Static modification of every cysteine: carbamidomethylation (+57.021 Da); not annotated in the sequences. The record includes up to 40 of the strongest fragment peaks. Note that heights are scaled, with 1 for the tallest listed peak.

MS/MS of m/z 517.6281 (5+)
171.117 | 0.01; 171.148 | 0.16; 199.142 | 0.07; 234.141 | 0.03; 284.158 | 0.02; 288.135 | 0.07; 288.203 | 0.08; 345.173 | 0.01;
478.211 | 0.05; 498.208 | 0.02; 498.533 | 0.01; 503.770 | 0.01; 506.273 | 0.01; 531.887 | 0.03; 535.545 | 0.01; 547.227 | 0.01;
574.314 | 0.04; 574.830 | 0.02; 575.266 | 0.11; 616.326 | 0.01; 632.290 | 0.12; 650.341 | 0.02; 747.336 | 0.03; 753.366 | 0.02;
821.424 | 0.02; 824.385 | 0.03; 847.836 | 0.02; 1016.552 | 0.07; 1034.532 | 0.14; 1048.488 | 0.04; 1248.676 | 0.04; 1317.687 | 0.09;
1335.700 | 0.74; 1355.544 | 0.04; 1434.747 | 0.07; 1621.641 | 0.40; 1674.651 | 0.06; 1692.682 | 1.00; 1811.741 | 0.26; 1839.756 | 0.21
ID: HFDGGEHNAQFDHEAFLGPDESK 90%
Formula: C113H154N32O39 | Monoisotopic mass: 2583.1051 Da | Bonds covered: 10 of 22 | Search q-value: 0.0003 | From protein: Reticulocalbin-3 (scf, Q9W0H8) | Precursor neutral mass: 2583.104 Da
Peak identities:
171.117 | 0.01 unassigned; 171.148 | 0.16 unassigned; 199.142 | 0.07 unassigned; 234.141 | 0.03 y_2; 284.158 | 0.02 unassigned; 288.135 | 0.07 y_5++; 288.203 | 0.08 unassigned; 345.173 | 0.01 y_3-H2O;
478.211 | 0.05 y_4; 498.208 | 0.02 b_13+++; 498.533 | 0.01 unassigned; 503.770 | 0.01 unassigned; 506.273 | 0.01 unassigned; 531.887 | 0.03 unassigned; 535.545 | 0.01 unassigned; 547.227 | 0.01 b_10++;
574.314 | 0.04 unassigned; 574.830 | 0.02 unassigned; 575.266 | 0.11 y_5; 616.326 | 0.01 unassigned; 632.290 | 0.12 y_6; 650.341 | 0.02 unassigned; 747.336 | 0.03 unassigned; 753.366 | 0.02 unassigned;
821.424 | 0.02 unassigned; 824.385 | 0.03 unassigned; 847.836 | 0.02 unassigned; 1016.552 | 0.07 unassigned; 1034.532 | 0.14 unassigned; 1048.488 | 0.04 unassigned; 1248.676 | 0.04 unassigned; 1317.687 | 0.09 unassigned;
1335.700 | 0.74 unassigned; 1355.544 | 0.04 b_12; 1434.747 | 0.07 unassigned; 1621.641 | 0.40 b_14; 1674.651 | 0.06 b_15-H2O; 1692.682 | 1.00 b_15; 1811.741 | 0.26 unassigned; 1839.756 | 0.21 b_16

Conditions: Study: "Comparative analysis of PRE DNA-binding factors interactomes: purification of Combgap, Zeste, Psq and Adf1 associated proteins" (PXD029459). Taxon: Drosophila melanogaster. Sample conditions: strain: S2 cells; material: nuclear extract; extract: immunoprecipitation eluate. Protease: trypsin. Data were collected on Orbitrap Fusion Lumos.